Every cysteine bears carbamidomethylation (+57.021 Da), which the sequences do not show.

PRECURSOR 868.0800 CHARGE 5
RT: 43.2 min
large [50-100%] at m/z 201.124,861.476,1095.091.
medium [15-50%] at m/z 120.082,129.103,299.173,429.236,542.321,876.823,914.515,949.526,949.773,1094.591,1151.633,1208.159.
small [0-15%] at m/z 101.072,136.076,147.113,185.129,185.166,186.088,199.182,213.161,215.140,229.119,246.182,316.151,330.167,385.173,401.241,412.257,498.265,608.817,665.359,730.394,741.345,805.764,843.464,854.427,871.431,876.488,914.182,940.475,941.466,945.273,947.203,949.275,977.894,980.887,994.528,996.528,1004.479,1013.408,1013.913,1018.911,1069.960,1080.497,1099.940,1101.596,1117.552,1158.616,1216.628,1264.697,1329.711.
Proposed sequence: ITDVIPSEAIN(deam)ELTVLVLVNTIYFKGLWKSKFSPENTR
Estimated probability: 75%
Other contenders: ITDVIPSEAINELTVLVLVNTIYFKGLWKSKFSPENTR selected as M+1 - 15%
Protein match: Antithrombin-III (SERPINC1, P01008) | Protein positions: 230-267 | Neutral mass: 4335.364 Da
Fragment ions (top candidate): 120.082 -> Imm-F, 136.076 -> Imm-Y, 215.140 -> b2, 316.151 -> internal TDV, 330.167 -> b3, 385.173 -> internal PSEA, 401.241 -> a4, 429.236 -> b4, 542.321 -> b5, 805.764 -> y20^3, 843.464 -> y21^3, 876.488 -> y22^3, 876.823 -> y22^3 isotope, 914.182 -> y23^3, 914.515 -> y23^3 isotope, 947.203 -> y24^3, 980.887 -> y25^3, 994.528 -> y16^2, 1099.940 -> y28^3, 1101.596 -> y18^2, 1158.616 -> y19^2, 1208.159 -> y20^2, 1264.697 -> y21^2

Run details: Material from Homo sapiens was analysed. The sample: material: blood plasma; clinical group: obesity; extract: undepleted plasma digest. Enzyme used for proteolysis: trypsin. Acquired with HCD fragmentation.